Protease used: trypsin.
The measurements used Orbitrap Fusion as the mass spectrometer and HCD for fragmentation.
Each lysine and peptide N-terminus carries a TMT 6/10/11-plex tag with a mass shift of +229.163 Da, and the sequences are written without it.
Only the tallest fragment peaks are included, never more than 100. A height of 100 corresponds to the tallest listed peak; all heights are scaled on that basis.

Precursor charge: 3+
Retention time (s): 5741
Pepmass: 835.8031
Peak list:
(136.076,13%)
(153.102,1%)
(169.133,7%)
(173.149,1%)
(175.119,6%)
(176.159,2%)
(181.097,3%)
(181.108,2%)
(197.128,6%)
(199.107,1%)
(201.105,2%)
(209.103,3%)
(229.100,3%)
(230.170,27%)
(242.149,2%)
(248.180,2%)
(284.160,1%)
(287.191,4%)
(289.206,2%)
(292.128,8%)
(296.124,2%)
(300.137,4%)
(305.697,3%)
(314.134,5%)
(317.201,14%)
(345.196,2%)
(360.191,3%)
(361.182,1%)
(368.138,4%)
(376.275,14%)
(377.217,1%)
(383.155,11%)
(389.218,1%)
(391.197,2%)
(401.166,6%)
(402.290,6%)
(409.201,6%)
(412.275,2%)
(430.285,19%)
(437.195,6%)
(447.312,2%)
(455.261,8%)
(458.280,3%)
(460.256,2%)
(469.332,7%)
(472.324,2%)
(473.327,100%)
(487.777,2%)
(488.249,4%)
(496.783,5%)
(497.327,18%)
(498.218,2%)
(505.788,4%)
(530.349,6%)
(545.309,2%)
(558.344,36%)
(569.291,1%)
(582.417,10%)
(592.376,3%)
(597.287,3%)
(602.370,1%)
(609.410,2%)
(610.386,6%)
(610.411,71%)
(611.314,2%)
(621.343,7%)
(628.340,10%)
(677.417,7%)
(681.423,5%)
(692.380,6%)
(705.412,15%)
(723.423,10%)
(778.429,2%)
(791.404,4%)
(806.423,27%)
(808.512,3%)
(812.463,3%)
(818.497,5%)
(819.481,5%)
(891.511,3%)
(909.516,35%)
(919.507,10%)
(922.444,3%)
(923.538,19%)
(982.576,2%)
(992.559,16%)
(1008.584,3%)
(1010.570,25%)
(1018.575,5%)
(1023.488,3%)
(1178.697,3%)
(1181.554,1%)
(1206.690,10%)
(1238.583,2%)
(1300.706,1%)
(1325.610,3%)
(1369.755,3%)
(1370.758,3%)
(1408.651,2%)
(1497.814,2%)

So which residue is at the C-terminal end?
Lysine [K].

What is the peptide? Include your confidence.
  GPLLPTDSPVYQVPMAHPK [99%]

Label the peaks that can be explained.
473.327 y2 | 610.411 b4 | 909.516 y6 | 230.170 intact tag | 1010.570 b8 | 923.538 b7 | 497.327 b3 | 992.559 b8-H2O | 376.275 y1 | 136.076 imm. Y | 1206.690 b10 | 582.417 a4 | 455.261 y6 2+ | 292.128 internal YQ | 469.332 a3 | 169.133 internal PV-CO | 401.166 internal PTDS | 197.128 internal PV | 437.195 internal PMAH | 610.386 y3 | 314.134 internal PTD | 681.423 y4 | 287.191 b1 | 300.137 internal PMA | 488.249 internal PVYQ | 808.512 b6 | 1008.584 y7 | 305.697 y3 2+ | 229.100 internal PM | 1370.758 b11 iso1 | 1369.755 b11 | 1178.697 a10 | 181.097 internal PT-H2O | 597.287 internal PTDSPV | 812.463 y5 | 209.103 internal AH | 592.376 y3-H2O | 360.191 internal PVY | 181.108 internal AH-CO | 296.124 internal PTD-H2O | 1497.814 b12 | 201.105 internal PM-CO | 498.218 internal PTDSP | 982.576 a8 | 391.197 internal VYQ | 199.107 internal PT | 284.160 internal SPV